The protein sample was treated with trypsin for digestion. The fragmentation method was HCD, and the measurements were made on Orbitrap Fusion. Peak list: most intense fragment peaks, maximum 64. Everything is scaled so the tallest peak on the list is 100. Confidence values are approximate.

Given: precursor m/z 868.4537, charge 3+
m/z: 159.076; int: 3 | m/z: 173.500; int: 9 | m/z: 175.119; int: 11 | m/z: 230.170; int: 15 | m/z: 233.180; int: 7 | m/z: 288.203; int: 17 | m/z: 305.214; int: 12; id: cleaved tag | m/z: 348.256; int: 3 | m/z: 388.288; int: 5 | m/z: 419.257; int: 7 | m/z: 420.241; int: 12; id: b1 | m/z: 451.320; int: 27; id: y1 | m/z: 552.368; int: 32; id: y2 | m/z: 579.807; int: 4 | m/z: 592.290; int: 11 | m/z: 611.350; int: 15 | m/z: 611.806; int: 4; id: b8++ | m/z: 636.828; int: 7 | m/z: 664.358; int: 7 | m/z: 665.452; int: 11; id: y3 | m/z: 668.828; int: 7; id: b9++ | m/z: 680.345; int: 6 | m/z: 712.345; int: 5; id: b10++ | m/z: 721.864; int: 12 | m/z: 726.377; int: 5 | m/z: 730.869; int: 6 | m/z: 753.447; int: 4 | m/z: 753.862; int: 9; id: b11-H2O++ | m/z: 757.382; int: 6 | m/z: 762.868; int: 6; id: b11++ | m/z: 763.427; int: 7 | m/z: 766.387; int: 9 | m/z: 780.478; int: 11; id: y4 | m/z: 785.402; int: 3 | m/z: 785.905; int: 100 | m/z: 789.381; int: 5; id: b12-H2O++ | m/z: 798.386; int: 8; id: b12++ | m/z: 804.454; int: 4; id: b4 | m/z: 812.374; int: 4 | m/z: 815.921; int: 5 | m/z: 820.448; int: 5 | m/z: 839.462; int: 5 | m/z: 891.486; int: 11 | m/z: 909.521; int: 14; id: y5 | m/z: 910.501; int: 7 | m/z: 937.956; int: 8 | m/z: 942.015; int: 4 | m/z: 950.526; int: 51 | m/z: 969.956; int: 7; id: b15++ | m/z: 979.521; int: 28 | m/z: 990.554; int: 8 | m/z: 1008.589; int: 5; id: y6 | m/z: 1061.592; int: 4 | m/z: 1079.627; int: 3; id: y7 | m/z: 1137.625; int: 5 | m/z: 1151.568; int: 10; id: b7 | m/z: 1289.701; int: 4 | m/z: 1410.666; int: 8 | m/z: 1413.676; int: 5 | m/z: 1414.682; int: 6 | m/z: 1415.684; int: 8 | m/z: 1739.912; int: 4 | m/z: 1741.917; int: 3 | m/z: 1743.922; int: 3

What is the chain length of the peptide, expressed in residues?
Residue count: 18.

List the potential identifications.
1. (+304.21)-DRVEEM(+15.99)AANSTAVEDITK(+304.21) (confidence 0.99)

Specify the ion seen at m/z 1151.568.
Identity of m/z 1151.568: b7 - the first 7 residues (DRVEEMA), charge 1+.